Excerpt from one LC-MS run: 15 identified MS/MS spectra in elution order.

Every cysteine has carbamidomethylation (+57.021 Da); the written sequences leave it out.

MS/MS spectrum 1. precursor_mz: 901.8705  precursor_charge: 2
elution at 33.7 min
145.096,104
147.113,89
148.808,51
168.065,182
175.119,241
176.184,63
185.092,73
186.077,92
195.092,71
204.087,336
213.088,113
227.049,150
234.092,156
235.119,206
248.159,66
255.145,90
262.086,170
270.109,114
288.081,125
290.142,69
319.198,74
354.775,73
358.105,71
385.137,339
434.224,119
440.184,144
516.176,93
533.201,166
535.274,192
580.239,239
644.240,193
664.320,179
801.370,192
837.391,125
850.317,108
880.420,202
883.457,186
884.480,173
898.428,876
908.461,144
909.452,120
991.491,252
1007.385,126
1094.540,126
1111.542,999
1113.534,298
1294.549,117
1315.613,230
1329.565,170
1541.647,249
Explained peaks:
y1 +K: 147.11
y2 +T: 248.16
y3 +A: 319.20
y4 +D: 434.22
y5 +T: 535.27
y6 +E: 664.32
y7 +H: 801.37
y8 +P: 898.43
y12: 1329.57
y14 +PD: 1541.65
b2 +TC: 262.09
y8-H2O: 880.42
a2: 234.09
internal-PDG: 270.11
internal-DGD: 288.08
internal-PDGD: 385.14
internal-PDGDM: 516.18
internal-PHETD: 580.24
Peptide matches:
1. TCPDGDMQPHETDATK (prob. 99%)
Mods: only the fixed ones | Intensity explained: 40% | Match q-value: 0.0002

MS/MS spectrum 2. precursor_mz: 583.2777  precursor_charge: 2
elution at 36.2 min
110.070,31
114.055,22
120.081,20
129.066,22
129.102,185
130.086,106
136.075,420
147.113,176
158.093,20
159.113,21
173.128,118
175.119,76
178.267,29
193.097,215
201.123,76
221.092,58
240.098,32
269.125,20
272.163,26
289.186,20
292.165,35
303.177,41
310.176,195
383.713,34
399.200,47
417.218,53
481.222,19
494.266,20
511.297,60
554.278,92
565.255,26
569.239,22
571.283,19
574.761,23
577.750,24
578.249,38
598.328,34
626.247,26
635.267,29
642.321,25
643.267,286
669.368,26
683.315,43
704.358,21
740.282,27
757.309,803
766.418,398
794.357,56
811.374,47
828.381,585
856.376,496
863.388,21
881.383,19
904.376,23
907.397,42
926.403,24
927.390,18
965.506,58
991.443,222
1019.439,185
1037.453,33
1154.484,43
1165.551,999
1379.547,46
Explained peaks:
y1 +K: 147.11
y2 +Y: 310.18
b1 +(ac)-A: 114.06
b3 +ER: 399.20
b5 +ED: 643.27
b6 +N: 757.31
b7 +V: 856.38
b8 +Y: 1019.44
y1-H2O: 129.10
y1-NH3: 130.09
y2-H2O: 292.17
b5-NH3: 626.25
b6-NH3: 740.28
a7: 828.38
a8: 991.44
precursor-NH3²⁺: 574.76
precursor: 1165.55
immonium Y: 136.08
Peptide matches:
1. (ac)-AEREDNVYK (prob. 99%)
Mods: acetylation on the N-terminus | Intensity explained: 68% | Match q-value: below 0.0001

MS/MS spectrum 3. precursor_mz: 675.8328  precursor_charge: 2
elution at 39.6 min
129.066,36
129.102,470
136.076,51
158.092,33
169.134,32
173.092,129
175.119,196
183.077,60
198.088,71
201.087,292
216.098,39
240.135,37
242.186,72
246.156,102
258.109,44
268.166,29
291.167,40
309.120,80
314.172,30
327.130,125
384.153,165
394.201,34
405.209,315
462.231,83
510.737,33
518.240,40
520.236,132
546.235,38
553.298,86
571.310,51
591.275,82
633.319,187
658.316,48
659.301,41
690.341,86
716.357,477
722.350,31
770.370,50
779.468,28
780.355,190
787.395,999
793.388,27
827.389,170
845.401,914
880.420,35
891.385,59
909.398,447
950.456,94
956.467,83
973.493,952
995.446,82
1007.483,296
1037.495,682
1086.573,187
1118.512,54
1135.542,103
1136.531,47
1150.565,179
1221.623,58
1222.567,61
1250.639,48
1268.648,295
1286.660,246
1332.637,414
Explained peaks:
y1 +R: 175.12
y3 +TE: 405.21
y4 +D: 520.24
y5 +L: 633.32
y6 +M(ox): 780.36
y7 +E: 909.40
y8 +K: 1037.50
y10 +AI: 1221.62
b2 +EA: 201.09
b3 +I: 314.17
b5 +KE: 571.31
y1-NH3: 158.09
y6-CH4SO: 716.36
y7-CH4SO: 845.40
y7-H2O: 891.39
y8-CH4SO: 973.49
y8-NH3²⁺: 510.74
y9-CH4SO: 1086.57
b2-H2O: 183.08
b5-H2O: 553.30
a2: 173.09
Peptide matches:
1. EAIKEM(ox)LDTER (prob. 99%)
Mods: oxidation on M6 | Intensity explained: 52% | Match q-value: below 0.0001

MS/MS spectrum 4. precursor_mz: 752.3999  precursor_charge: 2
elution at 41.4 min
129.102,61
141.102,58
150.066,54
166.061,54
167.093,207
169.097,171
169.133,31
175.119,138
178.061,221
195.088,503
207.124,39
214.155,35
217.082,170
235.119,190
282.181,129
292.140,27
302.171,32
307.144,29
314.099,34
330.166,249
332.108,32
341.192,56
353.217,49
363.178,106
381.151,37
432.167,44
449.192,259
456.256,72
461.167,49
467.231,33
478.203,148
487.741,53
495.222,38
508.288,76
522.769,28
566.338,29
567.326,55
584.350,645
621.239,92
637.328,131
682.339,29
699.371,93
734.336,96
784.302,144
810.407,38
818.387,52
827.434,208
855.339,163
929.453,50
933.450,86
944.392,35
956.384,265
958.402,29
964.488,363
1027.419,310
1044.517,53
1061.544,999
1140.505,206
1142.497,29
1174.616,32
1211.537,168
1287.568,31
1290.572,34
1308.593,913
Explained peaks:
y5: 584.35
y6 +D: 699.37
y7 +Q: 827.43
y8 +H: 964.49
y9 +P: 1061.54
y10 +L: 1174.62
b2 +TD: 217.08
b3 +L: 330.17
y1-H2O: 129.10
y5-H2O: 566.34
y5-NH3: 567.33
y6-NH3: 682.34
y6-H2O²⁺: 341.19
y7-NH3: 810.41
y9-NH3: 1044.52
y9-NH3²⁺: 522.77
a3: 302.17
internal-HQD: 381.15
internal-PHQD: 478.20
Peptide matches:
1. TDLLPHQDPSRPK (prob. 99%)
Mods: none | Intensity explained: 37% | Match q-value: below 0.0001
Probable second peptide in the scan: GHPALATAYGDNCR, 2+, precursor 751.84. Ions: y1 175.12, b2 195.09, b3 292.14, b4 363.18, y3 449.19, y5 621.24, y6 784.30, y7 855.34, y8 956.38, y9 1027.42, y10 1140.51, y11 1211.54, y12 1308.59

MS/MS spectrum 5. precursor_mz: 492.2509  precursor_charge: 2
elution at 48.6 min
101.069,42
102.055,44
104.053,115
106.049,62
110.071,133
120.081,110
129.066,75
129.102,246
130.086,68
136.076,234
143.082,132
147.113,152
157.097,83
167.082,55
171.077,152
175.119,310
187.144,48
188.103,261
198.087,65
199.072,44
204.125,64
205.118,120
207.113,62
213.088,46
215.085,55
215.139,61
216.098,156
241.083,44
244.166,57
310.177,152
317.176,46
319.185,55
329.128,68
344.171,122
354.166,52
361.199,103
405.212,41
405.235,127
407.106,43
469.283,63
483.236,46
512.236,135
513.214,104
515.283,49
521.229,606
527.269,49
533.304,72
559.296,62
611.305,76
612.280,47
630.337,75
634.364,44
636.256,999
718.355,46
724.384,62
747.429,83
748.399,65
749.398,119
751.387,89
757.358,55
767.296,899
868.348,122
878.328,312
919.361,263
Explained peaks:
y1 +K: 147.11
y4 +HQF: 559.30
y5 +A: 630.34
b2 +(pyro)-QE: 241.08
b3 +I: 354.17
y1-H2O: 129.10
y1-NH3: 130.09
y3-NH3: 405.21
a2: 213.09
immonium E: 102.06
immonium H: 110.07
immonium F: 120.08
Peptide matches:
1. (pyro)-QEIAHQFK (prob. 90%)
Mods: cyclisation to pyroglutamate on the N-terminus | Intensity explained: 13% | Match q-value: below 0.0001

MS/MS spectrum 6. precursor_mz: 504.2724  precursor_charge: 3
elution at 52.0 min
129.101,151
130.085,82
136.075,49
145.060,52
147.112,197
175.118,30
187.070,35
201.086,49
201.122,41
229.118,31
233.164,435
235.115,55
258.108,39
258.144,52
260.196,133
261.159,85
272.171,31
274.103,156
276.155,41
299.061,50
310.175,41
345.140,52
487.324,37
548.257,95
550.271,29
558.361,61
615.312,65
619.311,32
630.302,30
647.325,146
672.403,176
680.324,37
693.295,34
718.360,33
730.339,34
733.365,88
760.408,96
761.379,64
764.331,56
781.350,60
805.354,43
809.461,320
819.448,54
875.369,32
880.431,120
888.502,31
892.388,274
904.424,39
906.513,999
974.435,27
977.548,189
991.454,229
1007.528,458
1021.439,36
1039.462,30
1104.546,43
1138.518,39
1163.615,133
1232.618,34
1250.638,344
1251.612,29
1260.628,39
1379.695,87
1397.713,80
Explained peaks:
y1 +K: 147.11
y2 +I: 260.20
y4 +QV: 487.32
y5 +A: 558.36
y6 +N: 672.40
y7 +H: 809.46
y8 +P: 906.51
y9 +A: 977.55
y11 +GE: 1163.62
y12 +S: 1250.64
y13 +F: 1397.71
b2 +LF: 261.16
b12: 1251.61
y1-H2O: 129.10
y1-NH3: 130.09
y13-H2O: 1379.70
a2: 233.16
internal-SG: 145.06
internal-GE: 187.07
internal-EA: 201.09
internal-GEA: 258.11
internal-SGE: 274.10
internal-SGEA: 345.14
internal-PHNAQ: 548.26
internal-PHNAQV: 647.33
Peptide matches:
1. LFSGEAPHNAQVIK (prob. 99%)
Mods: none | Intensity explained: 61% | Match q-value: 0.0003

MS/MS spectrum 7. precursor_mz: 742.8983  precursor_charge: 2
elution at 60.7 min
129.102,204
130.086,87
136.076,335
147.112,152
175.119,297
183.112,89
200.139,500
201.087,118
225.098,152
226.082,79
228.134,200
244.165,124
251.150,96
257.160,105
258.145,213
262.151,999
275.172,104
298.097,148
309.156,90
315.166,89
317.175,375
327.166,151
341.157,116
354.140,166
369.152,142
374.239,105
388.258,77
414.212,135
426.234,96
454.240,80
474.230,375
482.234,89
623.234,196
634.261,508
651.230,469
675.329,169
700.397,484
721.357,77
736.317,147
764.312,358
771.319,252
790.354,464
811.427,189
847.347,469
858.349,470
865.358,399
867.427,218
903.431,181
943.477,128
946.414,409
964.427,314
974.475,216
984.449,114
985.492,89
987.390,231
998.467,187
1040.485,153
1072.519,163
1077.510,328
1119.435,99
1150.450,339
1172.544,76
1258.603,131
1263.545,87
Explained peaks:
y1 +K: 147.11
y2 +Q: 275.17
y3 +L: 388.26
b4: 369.15
b5 +L: 482.23
b9: 867.43
b10 +M: 998.47
y1-H2O: 129.10
y1-NH3: 130.09
y2-H2O: 257.16
y2-NH3: 258.15
b8-H2O: 721.36
a4: 341.16
a5: 454.24
Peptide matches:
1. SGSHLASVQMVLQK (prob. 90%)
Mods: none | Intensity explained: 13% | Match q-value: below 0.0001
Probable second peptide in the scan: NLWEDQPTQVQK, 2+, precursor 743.37. Ions: b2 228.13, y3 374.24, b3 414.21, y6 700.40, y8 943.48, y9 1072.52, y10 1258.60

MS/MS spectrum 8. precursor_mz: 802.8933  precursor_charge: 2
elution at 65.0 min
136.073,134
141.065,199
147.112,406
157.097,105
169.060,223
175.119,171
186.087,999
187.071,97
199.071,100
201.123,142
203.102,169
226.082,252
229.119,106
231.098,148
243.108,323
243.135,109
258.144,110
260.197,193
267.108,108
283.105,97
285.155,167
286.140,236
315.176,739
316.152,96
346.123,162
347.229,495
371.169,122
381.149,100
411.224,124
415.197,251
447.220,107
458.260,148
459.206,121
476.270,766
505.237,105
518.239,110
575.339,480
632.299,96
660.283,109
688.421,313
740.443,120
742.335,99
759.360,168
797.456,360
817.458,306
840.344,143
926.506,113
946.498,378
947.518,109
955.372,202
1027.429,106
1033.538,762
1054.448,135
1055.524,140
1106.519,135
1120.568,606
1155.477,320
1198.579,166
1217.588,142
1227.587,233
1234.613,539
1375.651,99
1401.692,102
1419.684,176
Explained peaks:
y1 +K: 147.11
y2 +L: 260.20
y3 +S: 347.23
y4 +E: 476.27
y5 +V: 575.34
y6 +L: 688.42
y7 +E: 817.46
y8 +E: 946.50
y9 +S: 1033.54
y10 +S: 1120.57
y11 +N: 1234.61
y13 +GQ: 1419.68
b2 +NA: 186.09
b3 +G: 243.11
b4 +Q: 371.17
y4-H2O: 458.26
y11-NH3: 1217.59
y13-H2O: 1401.69
b2-NH3: 169.06
b3-NH3: 226.08
internal-SL: 201.12
internal-VE: 229.12
internal-EL: 243.14
internal-VES: 316.15
internal-SEE: 346.12
internal-SEEL: 459.21
Peptide matches:
1. NAGQNSSEELVESLK (prob. 99%)
Mods: none | Intensity explained: 58% | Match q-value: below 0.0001

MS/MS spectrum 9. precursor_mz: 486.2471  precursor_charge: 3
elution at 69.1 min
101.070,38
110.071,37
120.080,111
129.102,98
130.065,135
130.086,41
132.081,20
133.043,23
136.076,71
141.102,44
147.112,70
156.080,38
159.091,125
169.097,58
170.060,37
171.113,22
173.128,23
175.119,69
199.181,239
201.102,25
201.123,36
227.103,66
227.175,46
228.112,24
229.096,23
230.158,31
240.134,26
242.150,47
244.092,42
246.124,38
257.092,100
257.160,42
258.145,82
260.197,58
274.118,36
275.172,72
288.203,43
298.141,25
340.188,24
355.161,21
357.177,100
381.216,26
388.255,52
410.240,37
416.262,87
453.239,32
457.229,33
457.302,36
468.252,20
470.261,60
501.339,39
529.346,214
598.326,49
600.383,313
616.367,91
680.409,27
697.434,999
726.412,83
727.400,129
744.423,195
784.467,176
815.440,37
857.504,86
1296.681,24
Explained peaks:
y1 +K: 147.11
y3 +SF: 381.22
y7²⁺: 410.24
y10²⁺ +GYR: 598.33
y11 +T: 1296.68
y1-H2O: 129.10
y1-NH3: 130.09
a1: 133.04
immonium F: 120.08
immonium Y: 136.08
Peptide matches:
1. CTGYRPILDSFK (prob. 90%)
Mods: only the fixed ones | Intensity explained: 11% | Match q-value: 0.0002

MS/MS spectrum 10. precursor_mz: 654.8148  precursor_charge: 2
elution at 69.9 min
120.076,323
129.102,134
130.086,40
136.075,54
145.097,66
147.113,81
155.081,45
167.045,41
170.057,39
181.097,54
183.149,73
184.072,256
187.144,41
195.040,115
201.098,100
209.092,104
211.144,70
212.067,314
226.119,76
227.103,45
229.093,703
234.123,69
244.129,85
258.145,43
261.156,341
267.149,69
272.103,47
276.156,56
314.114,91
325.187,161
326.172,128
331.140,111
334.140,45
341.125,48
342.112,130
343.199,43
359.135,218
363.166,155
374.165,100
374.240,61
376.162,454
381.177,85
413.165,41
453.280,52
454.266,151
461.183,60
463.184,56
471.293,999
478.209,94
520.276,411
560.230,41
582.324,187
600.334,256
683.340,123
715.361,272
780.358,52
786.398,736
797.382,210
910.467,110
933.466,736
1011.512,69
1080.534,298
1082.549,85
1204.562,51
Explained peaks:
y1 +K: 147.11
y2 +N: 261.16
y3 +L: 374.24
y4 +P: 471.29
y5 +E: 600.33
y6 +D: 715.36
y7 +A: 786.40
y8 +F: 933.47
y9 +F: 1080.53
b2 +NN: 229.09
b3 +F: 376.16
y1-H2O: 129.10
y1-NH3: 130.09
y2-NH3: 244.13
y4-H2O: 453.28
y4-NH3: 454.27
y5-H2O: 582.32
b2-NH3: 212.07
b3-NH3: 359.14
a2: 201.10
internal-PL-CO: 183.15
internal-PL: 211.14
internal-PLN: 325.19
internal-FAD: 334.14
internal-ADEP: 413.17
internal-FADE: 463.18
Peptide matches:
1. NNFFADEPLNK (prob. 99%)
Mods: none | Intensity explained: 64% | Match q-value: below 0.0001
Probable second peptide in the scan: EPATINYPFEK, 2+, precursor 654.83. Ions: b2 227.10, y2 276.16, y4 520.28, y5 683.34, y6 797.38, y7 910.47, y8 1011.51, y9 1082.55

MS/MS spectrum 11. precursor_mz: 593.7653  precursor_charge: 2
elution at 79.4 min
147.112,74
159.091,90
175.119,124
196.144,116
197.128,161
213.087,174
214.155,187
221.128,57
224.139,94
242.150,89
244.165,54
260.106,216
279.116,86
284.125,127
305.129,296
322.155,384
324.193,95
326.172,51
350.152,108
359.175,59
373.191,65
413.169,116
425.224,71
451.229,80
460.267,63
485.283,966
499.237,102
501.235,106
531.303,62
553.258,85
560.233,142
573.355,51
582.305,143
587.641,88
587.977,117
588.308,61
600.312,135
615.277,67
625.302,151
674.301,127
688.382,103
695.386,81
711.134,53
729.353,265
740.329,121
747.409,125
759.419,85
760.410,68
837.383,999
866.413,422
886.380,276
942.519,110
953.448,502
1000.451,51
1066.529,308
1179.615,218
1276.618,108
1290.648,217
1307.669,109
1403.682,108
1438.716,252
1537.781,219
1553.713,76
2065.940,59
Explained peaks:
y1 +K: 147.11
y3 +FM: 425.22
y5 +AE: 625.30
y6 +D: 740.33
y7 +P: 837.38
y8 +Y: 1000.45
b2 +WY: 350.15
a2: 322.16
immonium W: 159.09
Peptide matches:
1. WYPDAEFMK (prob. 99%)
Mods: none | Intensity explained: 20% | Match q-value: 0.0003
Probable second peptide in the scan: QLVMQLLSHEDPNVR, 3+, precursor 593.64. Ions: y1 175.12, b2 242.15, y4 485.28, y5 600.31, y6 729.35, y7 866.41, y8 953.45, y9 1066.53, b10 1179.62, y11 1307.67, y12 1438.72, y13 1537.78

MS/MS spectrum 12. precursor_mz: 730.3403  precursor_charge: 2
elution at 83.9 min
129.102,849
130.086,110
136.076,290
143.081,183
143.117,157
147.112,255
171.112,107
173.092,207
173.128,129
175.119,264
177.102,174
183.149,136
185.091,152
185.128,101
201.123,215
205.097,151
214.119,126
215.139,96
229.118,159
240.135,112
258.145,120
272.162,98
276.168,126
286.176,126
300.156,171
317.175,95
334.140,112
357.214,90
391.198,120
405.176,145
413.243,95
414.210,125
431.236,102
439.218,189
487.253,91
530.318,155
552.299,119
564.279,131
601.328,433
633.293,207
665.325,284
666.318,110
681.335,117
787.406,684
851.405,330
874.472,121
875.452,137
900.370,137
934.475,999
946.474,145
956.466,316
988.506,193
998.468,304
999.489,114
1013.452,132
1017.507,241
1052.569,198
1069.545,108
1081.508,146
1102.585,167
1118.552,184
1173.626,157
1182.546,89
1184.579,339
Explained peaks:
y1 +R: 175.12
y4 +ELM(ox): 564.28
y5 +T: 665.33
y6 +W: 851.41
y7 +F: 998.47
b2 +AA: 143.08
b3 +A: 214.12
y5-CH4SO: 601.33
y6-CH4SO: 787.41
y7-CH4SO: 934.48
y8-CH4SO: 1081.51
Peptide matches:
1. AAATM(ox)FWTELM(ox)R (prob. 90%)
Mods: oxidation on M5 and oxidation on M11 | Intensity explained: 31% | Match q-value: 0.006

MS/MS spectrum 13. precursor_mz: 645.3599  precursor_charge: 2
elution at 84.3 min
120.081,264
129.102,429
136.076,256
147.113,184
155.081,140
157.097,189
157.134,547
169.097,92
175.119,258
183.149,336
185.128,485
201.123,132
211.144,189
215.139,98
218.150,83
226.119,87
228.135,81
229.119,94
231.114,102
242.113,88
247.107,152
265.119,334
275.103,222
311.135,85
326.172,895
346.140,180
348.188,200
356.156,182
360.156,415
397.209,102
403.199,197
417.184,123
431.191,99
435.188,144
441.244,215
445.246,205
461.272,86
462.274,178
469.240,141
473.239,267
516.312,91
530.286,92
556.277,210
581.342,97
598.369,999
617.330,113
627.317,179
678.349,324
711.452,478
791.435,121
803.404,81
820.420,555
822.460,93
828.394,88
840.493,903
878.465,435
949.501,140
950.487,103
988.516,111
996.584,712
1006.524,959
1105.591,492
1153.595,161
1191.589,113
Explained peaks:
y1 +K: 147.11
y2 +A: 218.15
y4 +IM: 462.27
y6 +TD: 678.35
y7 +L: 791.44
y8 +S: 878.47
y9 +A: 949.50
y10 +G: 1006.52
y11 +V: 1105.59
b2 +AI: 185.13
y1-H2O: 129.10
y2-NH3: 201.12
y4-NH3: 445.25
y10-H2O: 988.52
a2: 157.13
internal-VGA: 228.14
internal-DIM: 360.16
Peptide matches:
1. AIVGASLTDIMAK (prob. 99%)
Mods: none | Intensity explained: 33% | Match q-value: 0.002
Probable second peptide in the scan: EYGVELPVNLR, 2+, precursor 644.85. Ions: y1 175.12, y5 598.37, y6 711.45, y7 840.49, y9 996.58

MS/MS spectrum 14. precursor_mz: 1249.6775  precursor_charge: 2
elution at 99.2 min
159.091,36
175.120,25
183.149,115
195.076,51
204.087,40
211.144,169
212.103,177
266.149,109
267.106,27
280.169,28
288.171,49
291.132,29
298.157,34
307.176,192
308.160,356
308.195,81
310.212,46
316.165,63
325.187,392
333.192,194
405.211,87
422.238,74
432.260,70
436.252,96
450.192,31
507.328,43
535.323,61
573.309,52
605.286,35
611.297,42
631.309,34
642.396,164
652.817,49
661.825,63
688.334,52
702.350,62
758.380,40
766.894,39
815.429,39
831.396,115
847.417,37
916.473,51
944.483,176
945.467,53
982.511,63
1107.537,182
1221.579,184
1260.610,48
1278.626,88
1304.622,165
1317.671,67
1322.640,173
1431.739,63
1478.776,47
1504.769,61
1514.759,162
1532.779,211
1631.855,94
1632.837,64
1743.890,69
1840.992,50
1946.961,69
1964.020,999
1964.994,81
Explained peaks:
y2 +WK: 333.19
y3 +V: 432.26
y5 +PL: 642.40
y16: 1964.02
y16²⁺: 982.51
b2 +NP: 212.10
b3 +L: 325.19
b4 +P: 422.24
b5 +L: 535.32
y2-NH3: 316.17
b2-NH3: 195.08
b3-H2O: 307.18
b3-NH3: 308.16
b4-NH3: 405.21
a5: 507.33
internal-PL-CO: 183.15
internal-PL: 211.14
internal-HE: 267.11
internal-PLP: 308.20
internal-PLV: 310.21
internal-PPIQ: 436.25
internal-PPIQH: 573.31
immonium W: 159.09
Peptide matches:
1. NPLPLPPIQHEELYNTPLVWK (prob. 90%)
Mods: none | Intensity explained: 54% | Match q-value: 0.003

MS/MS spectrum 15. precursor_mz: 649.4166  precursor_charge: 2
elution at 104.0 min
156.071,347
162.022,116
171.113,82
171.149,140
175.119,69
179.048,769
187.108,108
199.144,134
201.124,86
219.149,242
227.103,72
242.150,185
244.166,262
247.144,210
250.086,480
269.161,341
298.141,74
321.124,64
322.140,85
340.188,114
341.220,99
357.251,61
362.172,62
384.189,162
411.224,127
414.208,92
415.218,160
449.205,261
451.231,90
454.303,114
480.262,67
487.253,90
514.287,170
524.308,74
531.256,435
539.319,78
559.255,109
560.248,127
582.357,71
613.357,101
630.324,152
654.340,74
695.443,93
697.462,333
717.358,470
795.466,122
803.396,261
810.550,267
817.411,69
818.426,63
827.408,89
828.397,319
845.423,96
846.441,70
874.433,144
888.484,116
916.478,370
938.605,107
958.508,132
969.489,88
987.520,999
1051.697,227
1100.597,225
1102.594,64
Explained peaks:
y2 +PK: 244.17
y3 +I: 357.25
y7: 697.46
y8 +L: 810.55
y9 +Q: 938.61
y10 +L: 1051.70
b2 +FV: 247.14
a2: 219.15
Peptide matches:
1. FVLQLGIAVIPK (prob. 90%)
Mods: none | Intensity explained: 15% | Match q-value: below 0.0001
Probable second peptide in the scan: LGYDKPELALQSVFDIH, 3+, precursor 649.01. Ions: b2 171.11, y2 269.16, y3 384.19, b4 449.21, y4 531.26, y5 630.32, y6 717.36, b7 803.40, y7 845.42, b8 916.48, y8 958.51, b9 987.52, b10 1100.60

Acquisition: Sample details: organism: Cuerna striata; material: spermatostyles (pooled from several males); extract: SDS-PAGE gel slice, in-gel tryptic digest; fraction: gel slice 4. Digestion enzyme: trypsin. Instrument = Orbitrap Fusion Lumos.